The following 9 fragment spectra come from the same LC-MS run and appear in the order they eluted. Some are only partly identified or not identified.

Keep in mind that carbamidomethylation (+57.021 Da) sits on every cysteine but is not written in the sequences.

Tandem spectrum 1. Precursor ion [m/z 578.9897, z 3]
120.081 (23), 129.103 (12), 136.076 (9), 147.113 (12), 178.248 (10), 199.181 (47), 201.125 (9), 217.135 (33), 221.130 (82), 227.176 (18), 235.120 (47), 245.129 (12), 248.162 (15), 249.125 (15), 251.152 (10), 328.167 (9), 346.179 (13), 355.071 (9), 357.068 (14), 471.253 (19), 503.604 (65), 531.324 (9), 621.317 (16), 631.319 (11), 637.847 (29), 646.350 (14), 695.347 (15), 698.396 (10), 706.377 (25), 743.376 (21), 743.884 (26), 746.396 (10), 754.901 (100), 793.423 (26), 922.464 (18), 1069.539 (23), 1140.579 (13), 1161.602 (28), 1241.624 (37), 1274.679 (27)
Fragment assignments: immonium F 120.081 | y1-H2O 129.103 | y1 147.113 | a2 199.181 | b2 227.176 | y2 248.162 | y12+++ 471.253 | y13+++ 503.604 | y11++ 637.847 | y6 698.396 | y12++ 706.377 | y13-NH3++ 746.396 | y13++ 754.901 | y10 1161.602 | y11 1274.679
Sequences that fit:
1) LLPHIVENVGFVFTK plus a sodium ion in place of a proton (+21.982 Da), site not determined	90%

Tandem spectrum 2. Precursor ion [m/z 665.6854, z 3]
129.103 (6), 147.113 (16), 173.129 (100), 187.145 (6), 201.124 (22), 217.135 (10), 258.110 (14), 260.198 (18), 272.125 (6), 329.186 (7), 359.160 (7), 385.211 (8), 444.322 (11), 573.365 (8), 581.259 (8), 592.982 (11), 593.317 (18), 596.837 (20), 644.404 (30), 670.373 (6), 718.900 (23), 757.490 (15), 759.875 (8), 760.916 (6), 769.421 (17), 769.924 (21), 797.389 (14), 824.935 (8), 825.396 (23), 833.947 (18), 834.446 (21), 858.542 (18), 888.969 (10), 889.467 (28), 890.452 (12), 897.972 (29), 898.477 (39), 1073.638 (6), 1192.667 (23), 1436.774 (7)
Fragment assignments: none made
Sequences that fit: unidentified

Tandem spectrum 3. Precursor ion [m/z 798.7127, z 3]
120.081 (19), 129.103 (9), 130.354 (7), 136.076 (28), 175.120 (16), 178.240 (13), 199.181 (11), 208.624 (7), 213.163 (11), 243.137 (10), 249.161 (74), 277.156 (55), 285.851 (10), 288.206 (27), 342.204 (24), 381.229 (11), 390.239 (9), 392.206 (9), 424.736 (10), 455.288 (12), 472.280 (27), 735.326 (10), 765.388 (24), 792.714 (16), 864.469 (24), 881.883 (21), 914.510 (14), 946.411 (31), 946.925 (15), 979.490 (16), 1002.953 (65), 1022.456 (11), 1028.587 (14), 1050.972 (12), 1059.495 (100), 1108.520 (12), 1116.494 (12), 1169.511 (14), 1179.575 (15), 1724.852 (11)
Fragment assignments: immonium F 120.081 | immonium Y 136.076 | y1 175.120 | EI internal 243.137 | a2 249.161 | b2 277.156 | y2 288.206 | b3 390.239 | y6 765.388 | parent-H2O+++ 792.714 | y7 864.469 | y17++ 946.411 | y8 979.490 | y18++ 1002.953 | y19-NH3++ 1050.972 | y19++ 1059.495 | y9 1108.520 | b10 1116.494 | y10 1179.575
Sequences that fit:
1) YIILENTSGSVAEDVSNFEIR plus a potassium ion in place of a proton (+37.956 Da), site not determined	90%

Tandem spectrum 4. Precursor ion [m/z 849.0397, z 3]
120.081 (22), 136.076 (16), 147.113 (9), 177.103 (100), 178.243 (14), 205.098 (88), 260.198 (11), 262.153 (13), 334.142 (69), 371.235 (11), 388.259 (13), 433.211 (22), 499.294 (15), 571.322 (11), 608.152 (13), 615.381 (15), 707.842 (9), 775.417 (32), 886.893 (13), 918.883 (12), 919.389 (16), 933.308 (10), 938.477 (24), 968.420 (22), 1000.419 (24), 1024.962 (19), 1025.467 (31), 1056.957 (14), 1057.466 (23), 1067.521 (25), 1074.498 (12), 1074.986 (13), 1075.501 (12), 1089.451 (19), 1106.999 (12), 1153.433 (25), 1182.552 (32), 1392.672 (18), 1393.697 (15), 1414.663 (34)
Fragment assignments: immonium F 120.081 | immonium Y 136.076 | y1 147.113 | a2 177.103 | b2 205.098 | y2 260.198 | b3 334.142 | y3-NH3 371.235 | y3 388.259 | b4 433.211 | y4-NH3 499.294 | YM[Oxidation]CD[Cation:Na] internal 608.152 | y5 615.381 | y6 775.417 | y14-CH4SO++ 886.893 | y14++ 918.883 | y14++ isotope 919.389 | y7 938.477 | y15-CH4SO++ 968.420 | y15++ 1000.419 | y16-CH4SO++ 1024.962 | y16-CH4SO++ isotope 1025.467 | y16++ 1056.957 | y16++ isotope 1057.466 | y8 1067.521 | b9 1153.433 | y9 1182.552 | y11 1392.672
Sequences that fit:
1) GFEVLYM[Oxidation]CDPIDEYCVQQLK, carrying a sodium ion in place of a proton (+21.982 Da) at an undetermined site	90%

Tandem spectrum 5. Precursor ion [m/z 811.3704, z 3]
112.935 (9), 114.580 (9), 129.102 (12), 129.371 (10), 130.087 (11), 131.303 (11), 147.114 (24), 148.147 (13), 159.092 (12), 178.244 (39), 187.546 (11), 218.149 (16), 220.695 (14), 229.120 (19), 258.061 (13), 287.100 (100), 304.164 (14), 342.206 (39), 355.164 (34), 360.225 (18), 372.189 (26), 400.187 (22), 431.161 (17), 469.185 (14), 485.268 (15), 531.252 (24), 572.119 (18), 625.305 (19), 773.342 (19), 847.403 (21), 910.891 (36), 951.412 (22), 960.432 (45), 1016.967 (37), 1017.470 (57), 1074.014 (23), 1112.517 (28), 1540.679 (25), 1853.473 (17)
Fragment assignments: y1-H2O 129.102 | y1-NH3 130.087 | y1 147.114 | immonium W 159.092 | y2 218.149 | DL internal 229.120 | b3 287.100 | DLL internal 342.206 | y4 360.225 | a4 372.189 | b4 400.187 | y8 847.403 | y15++ 910.891 | y16-H2O++ 951.412 | y16++ 960.432 | y17++ 1016.967 | y17++ isotope 1017.470 | y13 1540.679
Sequences that fit:
1) GNDLLVEIWQDYTTQEEAAAK, carrying a calcium ion in place of two protons (+37.947 Da) at an undetermined site	40%

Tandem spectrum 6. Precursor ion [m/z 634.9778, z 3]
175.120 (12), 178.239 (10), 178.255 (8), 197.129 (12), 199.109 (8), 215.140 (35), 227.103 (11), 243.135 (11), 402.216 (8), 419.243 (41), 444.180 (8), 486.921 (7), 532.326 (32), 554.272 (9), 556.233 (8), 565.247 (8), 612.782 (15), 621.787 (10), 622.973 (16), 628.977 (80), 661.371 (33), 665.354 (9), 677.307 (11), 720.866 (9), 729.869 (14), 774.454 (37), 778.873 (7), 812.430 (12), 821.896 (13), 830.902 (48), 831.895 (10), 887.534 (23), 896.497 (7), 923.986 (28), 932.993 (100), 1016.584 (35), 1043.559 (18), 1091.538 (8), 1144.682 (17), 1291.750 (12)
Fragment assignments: y1 175.120 | a2 215.140 | b2 243.135 | y3-NH3 402.216 | y3 419.243 | b7++ 444.180 | y4 532.326 | y13+++ 554.272 | b9-H2O++ 556.233 | b9++ 565.247 | b10-H2O++ 612.782 | b10++ 621.787 | parent-H2O+++ 628.977 | y5 661.371 | b11-H2O++ 677.307 | y11-H2O++ 720.866 | y11++ 729.869 | y6 774.454 | y12-NH3++ 778.873 | y13-H2O++ 821.896 | y13++ 830.902 | y7 887.534 | y8 1016.584 | y9 1144.682 | y10 1291.750
Sequences that fit:
1) ELSDEFKELLELPFR + a calcium ion in place of two protons (+37.947 Da) (site open)	90%

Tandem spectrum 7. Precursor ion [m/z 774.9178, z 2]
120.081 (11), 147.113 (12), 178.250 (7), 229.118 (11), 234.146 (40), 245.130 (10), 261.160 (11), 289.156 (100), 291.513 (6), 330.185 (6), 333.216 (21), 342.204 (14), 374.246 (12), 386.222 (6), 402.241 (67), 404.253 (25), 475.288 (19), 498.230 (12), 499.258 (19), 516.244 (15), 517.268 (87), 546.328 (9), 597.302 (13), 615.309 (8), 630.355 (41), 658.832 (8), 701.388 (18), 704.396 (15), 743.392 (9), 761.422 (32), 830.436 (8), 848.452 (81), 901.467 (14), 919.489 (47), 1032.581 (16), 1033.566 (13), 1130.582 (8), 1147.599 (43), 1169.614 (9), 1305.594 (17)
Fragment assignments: immonium F 120.081 | y1 147.113 | ID internal 229.118 | y2 234.146 | a2 261.160 | b2 289.156 | y3 333.216 | LID internal 342.204 | a3 374.246 | b3 402.241 | y4 404.253 | y5 475.288 | b4-H2O 499.258 | b4 517.268 | y6 546.328 | b5 630.355 | b6 701.388 | y8 704.396 | y9 761.422 | y10-H2O 830.436 | y10 848.452 | y11-H2O 901.467 | y11 919.489 | y12 1032.581 | y13-NH3 1130.582 | y13 1147.599
Sequences that fit:
1) [Formyl]-FLIDLASGGTAAAVSK	90%

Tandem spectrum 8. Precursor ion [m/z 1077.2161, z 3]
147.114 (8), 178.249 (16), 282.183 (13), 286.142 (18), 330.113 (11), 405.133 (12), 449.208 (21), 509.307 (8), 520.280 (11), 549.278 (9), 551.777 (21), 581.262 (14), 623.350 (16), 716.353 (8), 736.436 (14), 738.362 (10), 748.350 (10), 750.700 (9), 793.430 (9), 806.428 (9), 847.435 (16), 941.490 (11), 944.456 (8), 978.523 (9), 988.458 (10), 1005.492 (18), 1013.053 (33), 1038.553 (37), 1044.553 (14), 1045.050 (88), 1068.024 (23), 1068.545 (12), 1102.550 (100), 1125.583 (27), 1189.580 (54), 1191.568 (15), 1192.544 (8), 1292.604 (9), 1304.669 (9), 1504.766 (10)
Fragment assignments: y1 147.114 | ALP internal 282.183 | b3 286.142 | b4 449.208 | PAILN internal 509.307 | y10++ 551.777 | y5 581.262 | PAILNN internal 623.350 | y7 793.430 | b8 847.435 | y9-NH3 988.458 | b10 1005.492 | y10-CH4SO 1038.553 | y10 1102.550 | y11-CH4SO 1125.583 | y11 1189.580 | b12 1191.568
Sequences that fit:
1) AVDYVADLASDALPAILNNLSPPDIVTDM[Oxidation]AK via the M+1 peak	85%

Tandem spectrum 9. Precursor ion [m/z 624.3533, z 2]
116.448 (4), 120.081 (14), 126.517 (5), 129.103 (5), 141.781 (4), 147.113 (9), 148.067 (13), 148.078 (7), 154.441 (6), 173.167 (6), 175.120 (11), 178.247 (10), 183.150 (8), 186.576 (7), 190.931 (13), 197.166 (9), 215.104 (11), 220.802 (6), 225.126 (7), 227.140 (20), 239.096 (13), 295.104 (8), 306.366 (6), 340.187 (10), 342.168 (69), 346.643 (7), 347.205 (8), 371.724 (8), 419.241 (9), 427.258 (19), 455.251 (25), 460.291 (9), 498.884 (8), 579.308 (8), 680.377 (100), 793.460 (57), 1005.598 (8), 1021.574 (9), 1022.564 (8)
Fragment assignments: y1 175.120 | VD internal 215.104 | b2 227.140 | b3 342.168 | y3 347.205 | a4 427.258 | b4 455.251 | y4 460.291 | y6 680.377 | y7 793.460 | y9 1021.574
Sequences that fit:
1) [Formyl]-VVDLIGYIATR	90%

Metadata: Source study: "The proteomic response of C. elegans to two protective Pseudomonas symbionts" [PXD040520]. Source species: Caenorhabditis elegans. The study asks how two protective Pseudomonas isolates from the natural C. elegans microbiota change the host proteome. Wild-type worms were raised on peptone-free medium plates with lawns of P. lurida MYb11, P. fluorescens MYb115 or the control E. coli OP50, and were harvested as young adults, with four biological replicates per diet. Sample details: material: whole body; genotype: wild type; treatment: Pseudomonas lurida MYb11; time: 12 h post L4 (young adult); medium: peptone-free medium plates. The digestion used trypsin. Instrument = Orbitrap Fusion Lumos; fragmentation = HCD.